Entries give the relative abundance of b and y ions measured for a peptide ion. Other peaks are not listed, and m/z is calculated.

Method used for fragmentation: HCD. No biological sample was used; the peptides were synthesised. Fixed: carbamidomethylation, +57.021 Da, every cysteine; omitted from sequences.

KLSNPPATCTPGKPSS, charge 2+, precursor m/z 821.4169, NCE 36
106.050	1	y1
193.082	11	y2
242.186	11	b2
290.135	100	y3
329.218	17	b3
418.230	10	y4
443.261	15	b4
475.251	4	y5
540.314	9	b5
551.763	2	y11++
572.304	41	y6
600.290	31	y12++
637.367	2	b6
673.352	7	y7
708.404	8	b7
725.380	2	b14++
757.369	2	y15++
809.452	6	b8
833.382	4	y8
934.430	5	y9
969.482	6	b9
1005.467	2	y10
1070.530	22	b10
1102.520	13	y11
1199.573	35	y12
1224.604	4	b12
1313.615	2	y13
1352.699	6	b13
1400.647	4	y14

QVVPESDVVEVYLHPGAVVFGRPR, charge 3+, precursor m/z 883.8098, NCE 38
175.119	9	y1
228.134	100	b2
272.172	9	y2
327.203	8	b3
485.294	3	y4
528.309	9	y10++
596.839	5	y11++
632.363	2	y5
731.431	2	y6
734.912	6	y13++
784.446	10	y14++
846.436	2	b15++
848.968	9	y15++
898.502	10	y16++
948.036	14	y17++
958.558	3	y9
1005.550	3	y18++
1049.066	10	y19++
1055.611	25	y10
1162.113	37	y21++
1192.670	7	y11
1211.647	8	y22++
1305.754	4	y12
1468.817	5	y13
1696.928	2	y15

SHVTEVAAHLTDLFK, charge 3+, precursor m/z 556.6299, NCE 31
147.113	21	y1
225.098	100	b2
277.632	1	b5++
294.181	15	y2
324.167	30	b3
327.166	1	b6++
362.685	1	b7++
398.203	1	b8++
407.265	14	y3
425.214	3	b4
437.245	21	y7++
466.733	16	b9++
472.764	6	y8++
508.282	7	y9++
522.292	3	y4
523.275	5	b10++
554.257	8	b5
557.816	11	y10++
573.799	3	b11++
623.340	15	y5
631.312	33	b12++
653.325	8	b6
672.862	27	y12++
687.854	5	b13++
722.396	30	y13++
724.362	8	b7
736.424	18	y6
761.388	1	b14++
790.925	1	y14++
795.400	8	b8
873.483	11	y7
932.458	1	b9
944.520	7	y8
1015.557	8	y9
1045.542	1	b10
1114.625	3	y10
1243.668	2	y11
1261.617	1	b12
1344.716	1	y12
1374.701	1	b13

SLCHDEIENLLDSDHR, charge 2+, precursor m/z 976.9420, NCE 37
175.119	35	y1
201.123	5	b2
312.178	100	y2
361.154	5	b3
498.213	5	b4
514.237	22	y4
613.240	12	b5
629.264	4	y5
742.282	11	b6
969.475	11	y8
984.409	4	b8
1098.517	12	y9
1211.601	8	y10
1340.644	11	y11
1455.671	10	y12

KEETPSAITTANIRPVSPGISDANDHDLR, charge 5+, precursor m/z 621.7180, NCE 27
175.119	2	y1
258.145	1	b2
270.648	1	y4++
288.203	8	y2
328.162	1	y5++
372.182	1	b7++
387.187	1	b3
403.230	1	y3
420.702	2	y7++
428.724	1	b8++
437.209	3	y12+++
478.215	1	y8++
479.248	4	b9++
488.235	3	b4
521.731	4	y9++
540.289	2	y4
565.290	1	b11++
578.273	2	y10++
583.627	1	y16+++
585.288	1	b5
606.784	2	y11++
621.322	100	y17+++
655.310	9	y12++
655.316	9	y5
659.336	7	y18+++
672.320	4	b6
683.015	8	y19+++
716.698	14	y20+++
743.357	19	b7
748.360	2	y14++
750.380	18	y21+++
769.359	2	y6
788.075	2	y22+++
796.887	2	y15++
856.441	5	b8
898.481	2	b17++
955.423	2	y8
1024.019	1	y19++
1042.455	3	y9

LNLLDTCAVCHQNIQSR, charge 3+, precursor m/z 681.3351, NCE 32
175.119	5	y1
228.134	100	b2
262.151	7	y2
341.218	29	b3
390.210	11	y3
441.731	4	y7++
454.302	1	b4
503.294	5	y4
521.746	8	y8++
569.329	1	b5
571.280	5	y9++
606.799	7	y10++
617.337	12	y5
686.814	12	y11++
737.338	26	y12++
745.395	14	y6
794.851	49	y13++
830.408	1	b7
851.393	33	y14++
882.454	15	y7
890.927	1	b15++
907.935	18	y15++
934.443	1	b16++
964.957	5	y16++
1042.485	21	y8
1141.553	7	y9
1212.590	5	y10
1372.621	2	y11
1425.661	1	b12
1473.669	1	y12
1588.695	1	y13
1701.780	1	y14

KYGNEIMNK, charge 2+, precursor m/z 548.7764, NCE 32
147.113	38	y1
261.156	68	y2
292.166	15	b2
296.640	1	b5++
349.187	3	b3
392.196	52	y3
463.230	3	b4
484.729	2	y8++
505.280	22	y4
592.273	25	b5
634.323	8	y5
705.357	33	b6
748.366	7	y6
805.387	93	y7
836.397	30	b7
950.440	15	b8
968.451	100	y8

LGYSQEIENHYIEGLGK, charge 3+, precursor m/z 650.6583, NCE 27
147.113	5	y1
171.113	18	b2
204.134	14	y2
317.218	2	y3
334.176	9	b3
374.240	11	y4
421.208	4	b4
458.748	2	y8++
503.282	10	y5
515.769	4	y9++
549.267	1	b5
580.291	7	y10++
586.273	2	b10++
616.366	8	y6
636.833	17	y11++
667.804	1	b11++
678.309	3	b6
701.354	27	y12++
765.383	25	y13++
779.430	9	y7
788.868	1	b13++
791.393	3	b7
808.899	100	y14++
817.378	2	b14++
890.431	40	y15++
916.489	5	y8
918.942	93	y16++
1030.532	5	y9
1159.574	10	y10
1272.658	5	y11
1401.701	3	y12
1633.749	2	b14